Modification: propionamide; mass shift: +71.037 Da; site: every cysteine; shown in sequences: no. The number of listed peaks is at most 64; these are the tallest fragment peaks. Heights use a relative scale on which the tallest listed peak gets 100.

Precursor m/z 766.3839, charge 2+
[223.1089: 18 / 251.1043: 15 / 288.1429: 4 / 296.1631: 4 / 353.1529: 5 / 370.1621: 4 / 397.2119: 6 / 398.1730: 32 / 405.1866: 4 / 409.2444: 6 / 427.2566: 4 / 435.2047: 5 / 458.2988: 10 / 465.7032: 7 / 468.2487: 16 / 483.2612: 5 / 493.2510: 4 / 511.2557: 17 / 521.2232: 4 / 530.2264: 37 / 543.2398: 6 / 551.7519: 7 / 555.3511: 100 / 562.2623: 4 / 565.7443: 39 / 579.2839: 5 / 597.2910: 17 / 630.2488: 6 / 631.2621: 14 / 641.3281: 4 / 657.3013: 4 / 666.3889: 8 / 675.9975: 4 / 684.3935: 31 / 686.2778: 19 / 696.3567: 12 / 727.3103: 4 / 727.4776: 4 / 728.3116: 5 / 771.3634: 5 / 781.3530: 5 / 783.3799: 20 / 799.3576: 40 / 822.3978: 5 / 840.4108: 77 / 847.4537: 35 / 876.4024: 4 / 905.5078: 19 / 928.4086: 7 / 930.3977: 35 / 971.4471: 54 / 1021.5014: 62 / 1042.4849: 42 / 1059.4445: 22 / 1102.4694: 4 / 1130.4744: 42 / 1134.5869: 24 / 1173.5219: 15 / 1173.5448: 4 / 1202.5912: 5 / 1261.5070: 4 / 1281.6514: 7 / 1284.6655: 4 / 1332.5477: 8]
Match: SYFLCYEPPTIK (firm)
PTMs: only the fixed ones; Chemical formula: C73H106N14O20S; Precursor mass error: +6.8 ppm; Explained intensity: 37%; Bond coverage: 7 of 11; Protein: Glucose 1,6-bisphosphate synthase (PGM2L1, Q6PCE3); Position in protein: 490-501; Cleavage: one end was not made by the enzyme
Identified fragments: 458.2988: y4, 555.3511: y5, 684.3935: y6, 847.4537: y7, 1021.5014: y8, 1134.5869: y9, 1281.6514: y10, 641.3281: y10^2+, 251.1043: b2, 398.1730: b3, 511.2557: b4, 666.3889: y6-H2O, 493.2510: b4-H2O, 223.1089: a2, 483.2612: a4, 296.1631: int. PPT, 409.2444: int. PPTI, 435.2047: int. FLC

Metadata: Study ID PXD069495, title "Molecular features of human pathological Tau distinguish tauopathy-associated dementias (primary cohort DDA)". Taxonomy: Homo sapiens. Experimental condition: material: cerebral cortex; clinical group: Alzheimer disease; extract: sarkosyl-insoluble fraction. Proteolytic enzyme: trypsin. Spectra were acquired on timsTOF Pro.